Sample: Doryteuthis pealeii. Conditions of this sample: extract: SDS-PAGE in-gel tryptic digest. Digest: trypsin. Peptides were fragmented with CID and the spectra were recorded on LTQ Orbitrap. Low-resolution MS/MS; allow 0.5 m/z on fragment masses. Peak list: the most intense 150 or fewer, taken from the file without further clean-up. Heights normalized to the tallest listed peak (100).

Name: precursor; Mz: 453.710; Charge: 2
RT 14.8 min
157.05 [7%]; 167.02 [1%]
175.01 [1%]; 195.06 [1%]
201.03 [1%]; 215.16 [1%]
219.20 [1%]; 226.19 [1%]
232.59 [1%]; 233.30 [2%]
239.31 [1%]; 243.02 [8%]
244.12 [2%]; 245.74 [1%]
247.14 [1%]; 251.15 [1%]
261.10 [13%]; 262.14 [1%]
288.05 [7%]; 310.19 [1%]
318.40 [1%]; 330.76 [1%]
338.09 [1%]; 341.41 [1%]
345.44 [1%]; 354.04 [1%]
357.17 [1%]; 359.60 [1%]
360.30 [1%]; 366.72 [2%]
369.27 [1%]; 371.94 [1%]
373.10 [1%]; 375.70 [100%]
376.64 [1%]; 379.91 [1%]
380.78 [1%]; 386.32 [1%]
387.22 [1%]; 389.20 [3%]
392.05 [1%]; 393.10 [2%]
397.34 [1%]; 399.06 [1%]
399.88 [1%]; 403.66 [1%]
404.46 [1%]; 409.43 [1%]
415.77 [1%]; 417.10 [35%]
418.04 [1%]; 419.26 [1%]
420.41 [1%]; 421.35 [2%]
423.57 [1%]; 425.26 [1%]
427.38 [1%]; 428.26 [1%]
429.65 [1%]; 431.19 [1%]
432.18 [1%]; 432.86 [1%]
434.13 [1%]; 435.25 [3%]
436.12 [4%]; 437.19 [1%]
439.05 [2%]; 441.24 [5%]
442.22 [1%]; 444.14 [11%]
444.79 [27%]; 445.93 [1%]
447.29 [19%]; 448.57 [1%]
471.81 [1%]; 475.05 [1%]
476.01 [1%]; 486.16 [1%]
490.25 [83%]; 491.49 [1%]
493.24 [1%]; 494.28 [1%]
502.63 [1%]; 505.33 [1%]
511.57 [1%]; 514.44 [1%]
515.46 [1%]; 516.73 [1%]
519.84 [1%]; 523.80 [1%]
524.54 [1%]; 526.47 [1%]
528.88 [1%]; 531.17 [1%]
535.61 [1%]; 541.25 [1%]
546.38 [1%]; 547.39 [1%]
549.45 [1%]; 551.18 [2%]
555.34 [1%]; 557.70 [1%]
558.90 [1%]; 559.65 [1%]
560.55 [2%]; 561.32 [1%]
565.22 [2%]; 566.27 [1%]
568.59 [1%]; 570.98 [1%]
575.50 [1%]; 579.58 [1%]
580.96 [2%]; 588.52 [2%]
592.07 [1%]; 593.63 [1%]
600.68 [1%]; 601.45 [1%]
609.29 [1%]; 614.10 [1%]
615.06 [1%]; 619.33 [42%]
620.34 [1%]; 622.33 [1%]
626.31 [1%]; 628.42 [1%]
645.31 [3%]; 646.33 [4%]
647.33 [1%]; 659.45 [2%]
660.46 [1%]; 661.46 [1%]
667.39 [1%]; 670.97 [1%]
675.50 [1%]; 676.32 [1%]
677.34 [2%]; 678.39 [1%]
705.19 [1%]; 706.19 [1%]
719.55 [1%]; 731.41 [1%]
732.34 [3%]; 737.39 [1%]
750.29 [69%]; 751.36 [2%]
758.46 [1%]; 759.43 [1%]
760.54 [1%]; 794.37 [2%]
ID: GVMEPMSR
Probability: 99%
Modified residues: none
Molecular formula: C36H63N11O12S2
Calculated mass: 905.4099 Da
Share of listed intensity explained: 66%
Backbone bonds with an ion: 4 of 7
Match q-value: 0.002
Precursor neutral mass: 905.405 Da
Assigned peaks:
y4: 490.25
y5 +E: 619.33
y6 +M: 750.29
y6 2+: 375.70
b3 +GVM: 288.05
b4 +E: 417.10
b6 +PM: 645.31
a4: 389.20
p-H2O 2+: 444.79
b4 M+1: 418.04
y5 M+1: 620.34
y6 M+1: 751.36